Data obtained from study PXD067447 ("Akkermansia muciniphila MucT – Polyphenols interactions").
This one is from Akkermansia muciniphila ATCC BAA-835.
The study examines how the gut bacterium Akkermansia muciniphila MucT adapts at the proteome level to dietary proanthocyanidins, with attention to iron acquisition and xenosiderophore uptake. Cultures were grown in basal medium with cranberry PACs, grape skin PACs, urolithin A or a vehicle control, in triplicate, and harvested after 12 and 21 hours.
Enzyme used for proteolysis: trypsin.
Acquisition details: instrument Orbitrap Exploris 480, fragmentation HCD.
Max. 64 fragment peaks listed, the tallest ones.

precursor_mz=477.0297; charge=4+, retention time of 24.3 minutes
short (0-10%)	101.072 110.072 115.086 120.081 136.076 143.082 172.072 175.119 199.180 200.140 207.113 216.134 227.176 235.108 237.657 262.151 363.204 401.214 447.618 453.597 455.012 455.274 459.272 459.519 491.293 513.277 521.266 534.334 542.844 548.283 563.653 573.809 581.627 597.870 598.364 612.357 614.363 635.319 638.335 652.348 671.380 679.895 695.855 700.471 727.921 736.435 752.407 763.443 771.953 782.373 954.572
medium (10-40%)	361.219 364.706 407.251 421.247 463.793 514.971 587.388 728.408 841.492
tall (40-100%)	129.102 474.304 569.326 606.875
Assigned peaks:
175.119,y1
679.895,y12^2
453.597,y12^3
736.435,y13^2
491.293,y13^3
771.953,y14^2
514.971,y14^3
569.326,y15^3
459.272,y16^4
200.140,b2
363.204,b3
614.363,y11-NH3^2
671.380,y12-NH3^2
727.921,y13-NH3^2
763.443,y14-NH3^2
120.081,immonium F
136.076,immonium Y
459.519,y16^4 13C
Proposed peptide: AKYAINGFGRIGRNVLR
Probability correct: 90%
Lower-ranked matches: n/a
Chemical formula: C85H141N29O21 | Mass error: +2.1 ppm | Explained intensity: 32% | Cleavages seen: 6 of 16 | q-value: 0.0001 | Source protein: Glyceraldehyde-3-phosphate dehydrogenase (Amuc_1417, B2UKW7) | Protein positions: 2-18 | Taxon: Akkermansia muciniphila
Likely interfering peptide: SKQRLDILLVSR/3 at m/z 476.63, with b2 216.134, y2 262.151, y3 361.219, y4 474.304, y5 587.388, y6 700.471, b6 728.408, b7 841.492, b8 954.572